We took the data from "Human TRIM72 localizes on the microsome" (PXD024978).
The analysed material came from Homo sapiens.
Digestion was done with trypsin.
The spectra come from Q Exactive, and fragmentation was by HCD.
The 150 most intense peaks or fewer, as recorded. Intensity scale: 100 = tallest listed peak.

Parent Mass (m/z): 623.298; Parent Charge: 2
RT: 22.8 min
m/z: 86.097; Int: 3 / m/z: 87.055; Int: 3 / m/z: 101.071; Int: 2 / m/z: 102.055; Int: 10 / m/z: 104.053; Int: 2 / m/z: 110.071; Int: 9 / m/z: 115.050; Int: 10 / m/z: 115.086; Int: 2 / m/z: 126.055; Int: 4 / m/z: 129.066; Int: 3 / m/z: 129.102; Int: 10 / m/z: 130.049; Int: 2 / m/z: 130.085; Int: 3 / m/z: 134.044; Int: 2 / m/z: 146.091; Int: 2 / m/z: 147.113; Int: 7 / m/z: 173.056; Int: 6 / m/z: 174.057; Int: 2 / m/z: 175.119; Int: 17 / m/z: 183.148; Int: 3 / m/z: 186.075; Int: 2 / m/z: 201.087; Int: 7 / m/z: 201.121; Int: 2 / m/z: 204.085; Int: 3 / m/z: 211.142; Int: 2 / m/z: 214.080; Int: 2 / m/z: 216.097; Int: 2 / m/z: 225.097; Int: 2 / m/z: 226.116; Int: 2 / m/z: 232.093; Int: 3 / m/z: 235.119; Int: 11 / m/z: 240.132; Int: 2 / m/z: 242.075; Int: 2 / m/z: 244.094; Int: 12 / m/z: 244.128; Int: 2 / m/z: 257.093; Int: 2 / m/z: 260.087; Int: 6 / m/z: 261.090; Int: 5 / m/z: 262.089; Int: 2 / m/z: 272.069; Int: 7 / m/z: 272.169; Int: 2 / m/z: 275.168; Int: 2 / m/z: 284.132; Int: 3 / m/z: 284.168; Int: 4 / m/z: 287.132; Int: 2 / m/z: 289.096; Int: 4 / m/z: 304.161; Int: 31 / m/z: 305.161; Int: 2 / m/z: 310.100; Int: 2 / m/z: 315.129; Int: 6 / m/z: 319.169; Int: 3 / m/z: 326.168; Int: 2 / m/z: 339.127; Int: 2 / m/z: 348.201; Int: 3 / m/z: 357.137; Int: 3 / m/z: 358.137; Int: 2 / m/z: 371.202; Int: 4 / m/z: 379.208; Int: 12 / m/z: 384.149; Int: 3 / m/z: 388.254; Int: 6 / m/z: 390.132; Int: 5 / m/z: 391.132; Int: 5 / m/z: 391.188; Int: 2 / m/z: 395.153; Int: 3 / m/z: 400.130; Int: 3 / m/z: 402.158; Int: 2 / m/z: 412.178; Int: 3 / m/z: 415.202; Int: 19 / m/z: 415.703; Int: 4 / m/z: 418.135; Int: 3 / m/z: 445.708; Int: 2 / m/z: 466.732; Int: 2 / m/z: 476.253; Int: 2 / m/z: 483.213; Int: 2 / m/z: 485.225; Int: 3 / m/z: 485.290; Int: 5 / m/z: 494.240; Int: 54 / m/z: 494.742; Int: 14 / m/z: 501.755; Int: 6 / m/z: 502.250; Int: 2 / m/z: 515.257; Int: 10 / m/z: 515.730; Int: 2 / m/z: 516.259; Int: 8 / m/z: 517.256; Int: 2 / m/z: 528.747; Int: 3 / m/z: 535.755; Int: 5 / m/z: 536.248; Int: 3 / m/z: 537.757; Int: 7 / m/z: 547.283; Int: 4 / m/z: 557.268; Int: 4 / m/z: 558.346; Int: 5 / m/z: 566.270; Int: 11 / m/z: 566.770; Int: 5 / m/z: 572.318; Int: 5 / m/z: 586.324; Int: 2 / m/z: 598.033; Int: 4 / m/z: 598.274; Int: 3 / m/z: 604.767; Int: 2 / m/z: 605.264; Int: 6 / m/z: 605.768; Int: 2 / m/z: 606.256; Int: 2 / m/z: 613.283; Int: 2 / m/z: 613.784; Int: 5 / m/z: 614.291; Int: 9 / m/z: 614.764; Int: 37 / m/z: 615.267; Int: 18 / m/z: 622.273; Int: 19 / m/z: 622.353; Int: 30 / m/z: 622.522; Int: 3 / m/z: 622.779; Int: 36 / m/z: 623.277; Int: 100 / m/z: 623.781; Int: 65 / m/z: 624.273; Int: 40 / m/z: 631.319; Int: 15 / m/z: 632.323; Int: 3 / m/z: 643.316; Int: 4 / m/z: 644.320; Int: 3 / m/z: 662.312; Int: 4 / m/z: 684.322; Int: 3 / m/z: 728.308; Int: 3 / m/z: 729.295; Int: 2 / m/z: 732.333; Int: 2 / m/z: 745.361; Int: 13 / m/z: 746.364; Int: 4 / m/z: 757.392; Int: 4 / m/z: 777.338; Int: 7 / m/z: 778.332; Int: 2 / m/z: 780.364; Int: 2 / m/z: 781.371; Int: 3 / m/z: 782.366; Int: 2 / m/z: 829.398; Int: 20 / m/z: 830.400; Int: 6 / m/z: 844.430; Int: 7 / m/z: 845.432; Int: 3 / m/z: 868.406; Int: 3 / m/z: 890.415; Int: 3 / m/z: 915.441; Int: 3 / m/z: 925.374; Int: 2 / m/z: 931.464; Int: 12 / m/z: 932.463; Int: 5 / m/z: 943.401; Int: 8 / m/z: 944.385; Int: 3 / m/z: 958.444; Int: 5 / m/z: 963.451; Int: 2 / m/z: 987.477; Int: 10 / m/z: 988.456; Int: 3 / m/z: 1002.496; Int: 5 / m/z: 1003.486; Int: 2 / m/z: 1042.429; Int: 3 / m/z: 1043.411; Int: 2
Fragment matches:
147.113: y1
284.168: y2
371.202: y3
631.319: y5
745.361: y6
844.430: y7
931.464: y8
1002.496: y9
501.755: y9^2
566.270: y10^2
115.050: b2
244.094: b3
315.129: b4
402.158: b5
129.102: y1-H2O
130.085: y1-NH3
516.259: y4-H2O
557.268: y10-H2O^2
384.149: b5-H2O
483.213: b6-H2O
87.055: a2
216.097: a3
287.132: a4
614.291: precursor-H2O^2
102.055: imm(E)
110.071: imm(H)
566.770: y10^2 13C
632.323: y5 13C
746.364: y6 13C
845.432: y7 13C
932.463: y8 13C
Leading candidate: GGEASVNPYSHK
Estimated confidence: high
Molecular formula: C53H80N16O19
Bonds covered: 9 of 11
Taxon: Homo sapiens
Order not shown by the fragments: P8-Y9
Another precursor seems to contribute: DGSPLDDKDER (2+), giving b2 173.056, y1 175.119, b3 260.087, y2 304.161, y4 547.283, y5 662.312, y6 777.338, y7 890.415, b9 943.401, y8 987.477